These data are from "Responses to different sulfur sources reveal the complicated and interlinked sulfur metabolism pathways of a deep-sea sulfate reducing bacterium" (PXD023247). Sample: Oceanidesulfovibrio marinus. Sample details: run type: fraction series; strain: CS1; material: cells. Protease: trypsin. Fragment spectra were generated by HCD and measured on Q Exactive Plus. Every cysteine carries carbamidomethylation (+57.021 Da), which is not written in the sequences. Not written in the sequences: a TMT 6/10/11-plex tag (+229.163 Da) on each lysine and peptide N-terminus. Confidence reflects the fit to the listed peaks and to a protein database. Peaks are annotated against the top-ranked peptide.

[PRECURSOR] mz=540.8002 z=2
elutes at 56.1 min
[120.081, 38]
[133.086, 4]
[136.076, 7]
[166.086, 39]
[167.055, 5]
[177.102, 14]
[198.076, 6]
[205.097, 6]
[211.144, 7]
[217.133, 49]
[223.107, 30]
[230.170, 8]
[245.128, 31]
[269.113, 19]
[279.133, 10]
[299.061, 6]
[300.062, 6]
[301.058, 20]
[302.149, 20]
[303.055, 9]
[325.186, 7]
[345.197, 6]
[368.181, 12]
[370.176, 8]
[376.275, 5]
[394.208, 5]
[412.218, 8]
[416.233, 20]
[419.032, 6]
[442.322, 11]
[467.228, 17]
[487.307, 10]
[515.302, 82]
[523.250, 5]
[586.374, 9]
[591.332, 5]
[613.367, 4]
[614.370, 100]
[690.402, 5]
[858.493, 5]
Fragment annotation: y1 = 166.086 | y2 = 223.107 | y3 = 370.176 | y4 = 467.228 | b1 = 345.197 | b2 = 416.233 | b3 = 515.302 | b4 = 614.370 | b6 = 858.493 | y2-H2O = 205.097 | a3 = 487.307 | a4 = 586.374 | PF-CO internal = 217.133 | PF internal = 245.128 | PFG internal = 302.149 | immonium F = 120.081 | cleaved tag = 230.170
Putative peptide: DAVVPFGF
Confidence: 99%
Modifications: only the fixed ones | Monoisotopic mass: 1079.5854 Da | Intensity explained: 72% | Bonds covered: 7 of 7 | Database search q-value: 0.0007 | Protein: Amino acid ABC transporter substrate-binding protein (DQK91_12575, A0A6P1ZHA6) | Location: 42-49 | Taxon: Oceanidesulfovibrio marinus | Specificity: one end was not made by the enzyme | Residues the ladder does not order: none